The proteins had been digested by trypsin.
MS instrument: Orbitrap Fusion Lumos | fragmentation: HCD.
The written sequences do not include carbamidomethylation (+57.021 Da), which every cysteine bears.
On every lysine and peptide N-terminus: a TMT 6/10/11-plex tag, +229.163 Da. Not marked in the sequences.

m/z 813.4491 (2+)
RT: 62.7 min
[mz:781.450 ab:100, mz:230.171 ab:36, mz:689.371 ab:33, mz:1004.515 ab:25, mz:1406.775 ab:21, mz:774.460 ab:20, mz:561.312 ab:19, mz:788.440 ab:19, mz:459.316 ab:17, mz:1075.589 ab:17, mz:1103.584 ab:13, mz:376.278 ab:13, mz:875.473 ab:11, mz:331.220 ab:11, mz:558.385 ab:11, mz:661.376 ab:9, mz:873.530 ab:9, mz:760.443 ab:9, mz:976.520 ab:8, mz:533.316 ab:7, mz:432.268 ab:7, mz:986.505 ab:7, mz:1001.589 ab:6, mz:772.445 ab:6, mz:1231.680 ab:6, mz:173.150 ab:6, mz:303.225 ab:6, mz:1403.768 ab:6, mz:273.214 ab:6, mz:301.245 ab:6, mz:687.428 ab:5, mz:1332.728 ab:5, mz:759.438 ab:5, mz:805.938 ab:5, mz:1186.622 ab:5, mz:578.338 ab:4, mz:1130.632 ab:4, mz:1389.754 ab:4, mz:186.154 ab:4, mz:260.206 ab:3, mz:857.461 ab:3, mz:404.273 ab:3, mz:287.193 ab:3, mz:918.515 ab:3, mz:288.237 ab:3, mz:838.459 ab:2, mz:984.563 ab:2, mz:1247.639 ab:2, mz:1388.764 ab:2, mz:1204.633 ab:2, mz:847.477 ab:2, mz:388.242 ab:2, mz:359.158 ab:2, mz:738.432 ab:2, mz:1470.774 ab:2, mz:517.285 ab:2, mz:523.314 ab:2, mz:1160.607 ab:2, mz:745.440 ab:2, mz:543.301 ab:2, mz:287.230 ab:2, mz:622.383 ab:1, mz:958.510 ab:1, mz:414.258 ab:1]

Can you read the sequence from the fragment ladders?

Precursor neutral mass is 1624.884 Da (m/z 813.4491, charge state 2+).

y fragments, read from the C-terminus, starting with one water and one proton (19.018):
y1 376.278: +357.260 = K(+229.16)
y2 523.314: +147.036 = M(+15.99)
y3 622.383: +99.069 = V
y5 838.459: +216.076 = a gap that could be D + T, or E + S
Mass difference, last y ion to MH+: 787.43 = an open gap

Beginning at a proton (1.007), read the b ions from the N-terminus:
b1 331.220: +330.213 = T with the terminal +229.16
b2 432.268: +101.048 = T
b3 561.312: +129.044 = E
b4 689.371: +128.059 = Q
b5 788.440: +99.069 = V
b6 875.473: +87.033 = S
b7 1004.515: +129.042 = E
b8 1103.584: +99.069 = V
Delta (MH+ - H2O - last b): 504.30 = a gap that could be K(+229.16) + M(+15.99)

The sequence assigned to this spectrum is TTEQVSEVM(+15.99)K, and its computed mass is 1624.875 Da.

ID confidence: 0.99
Annotation:
230.17 → intact tag
303.23 → a1
331.22 → b1
359.16 → int(TEQ)
376.28 → y1
404.27 → a2
414.26 → b2-H2O
432.27 → b2
459.32 → y2-CH4SO
523.31 → y2
533.32 → a3
543.30 → b3-H2O
558.39 → y3-CH4SO
561.31 → b3
622.38 → y3
661.38 → a4
687.43 → y4-CH4SO
689.37 → b4
760.44 → a5
774.46 → y5-CH4SO
781.45 → parent-CH4SO^2+
788.44 → b5
838.46 → y5
847.48 → a6
857.46 → b6-H2O
873.53 → y6-CH4SO
875.47 → b6
976.52 → a7
986.51 → b7-H2O
1001.59 → y7-CH4SO
1004.52 → b7
1075.59 → a8
1103.58 → b8
1130.63 → y8-CH4SO
1186.62 → b9-CH4SO
1231.68 → y9-CH4SO